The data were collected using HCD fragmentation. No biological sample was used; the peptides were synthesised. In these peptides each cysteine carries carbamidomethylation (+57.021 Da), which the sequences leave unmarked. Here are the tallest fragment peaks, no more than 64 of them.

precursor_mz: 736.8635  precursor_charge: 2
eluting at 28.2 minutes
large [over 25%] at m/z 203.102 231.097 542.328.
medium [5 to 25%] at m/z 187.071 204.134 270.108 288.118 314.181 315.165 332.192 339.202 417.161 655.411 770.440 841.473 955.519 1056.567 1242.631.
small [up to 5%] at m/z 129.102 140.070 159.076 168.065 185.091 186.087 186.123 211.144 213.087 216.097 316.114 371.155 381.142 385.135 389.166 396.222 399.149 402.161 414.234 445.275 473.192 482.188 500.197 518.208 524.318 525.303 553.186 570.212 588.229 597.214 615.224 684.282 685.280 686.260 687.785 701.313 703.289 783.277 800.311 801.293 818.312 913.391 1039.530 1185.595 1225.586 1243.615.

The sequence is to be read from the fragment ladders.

The precursor appears at m/z 736.8635 with charge 2+; its neutral mass is 1471.712 Da.

Starting from water plus a proton (19.018), the y series reads from the C-terminus:
y2 204.134: +185.116 = a gap consistent with G + K
y3 332.192: +128.058 = Q
y4 445.275: +113.083 = L/I
y5 542.328: +97.053 = P
y6 655.411: +113.083 = L/I
y7 770.440: +115.029 = D
y8 841.473: +71.033 = A
y9 955.519: +114.046 = N
y10 1056.567: +101.048 = T
y 1242.631: +186.064 = a gap consistent with W, or A + D, or E + G
Last y -> MH+ (whole peptide): 230.09 = a gap consistent with E + T

b ladder, starting at 1.007 for a proton, read from the N-terminus:
b2 231.097: +230.090 = a gap consistent with E + T, or M + V
b3 288.118: +57.021 = G
b4 417.161: +129.043 = E
b5 518.208: +101.047 = T
b7 703.289: +185.081 = a gap consistent with A + N, or G + Q
b8 818.312: +115.023 = D

These singly charged ions give only part of the sequence: [230.090]GETNADLPLQ[185.116]. Leu and Ile weigh the same, so both are written L.

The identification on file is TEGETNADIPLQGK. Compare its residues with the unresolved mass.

TE weighs 230.090, for the gap of 230.090.
GK weighs 185.116, for the gap of 185.116.
The peptide's calculated mass is 1471.715 Da.

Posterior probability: 0.99
Fragment matches: y5+ (542.328) | a2+ (203.102) | b2+ (231.097) | y6+ (655.411) | y7+ (770.440) | b3+ (288.118) | y10+ (1056.567) | y2+ (204.134) | y3+ (332.192) | y12+ (1242.631) | y9+ (955.519) | int PLQ (339.202) | y8+ (841.473) | y3-NH3+ (315.165) | int EG (187.071) | b4+ (417.161) | y3-H2O+ (314.181) | b3-H2O+ (270.108) | b4-H2O+ (399.149) | y5-NH3+ (525.303) | y4+ (445.275) | b8+ (818.312) | int GETN (402.161) | a4+ (389.166) | b9-H2O+ (913.391) | b5-H2O+ (500.197) | int IP (211.144) | int TN (216.097) | b2-H2O+ (213.087) | b7-NH3+ (686.260) | b8-H2O+ (800.311) | int PLQG (396.222) | b6-NH3+ (615.224) | int EG-CO (159.076) | b7+ (703.289) | y1-H2O+ (129.102) | b7-H2O+ (685.280) | b5+ (518.208) | b8-NH3+ (801.293) | y2-H2O+ (186.123) | int NA (186.087) | y10-NH3+ (1039.530) | int EGE (316.114)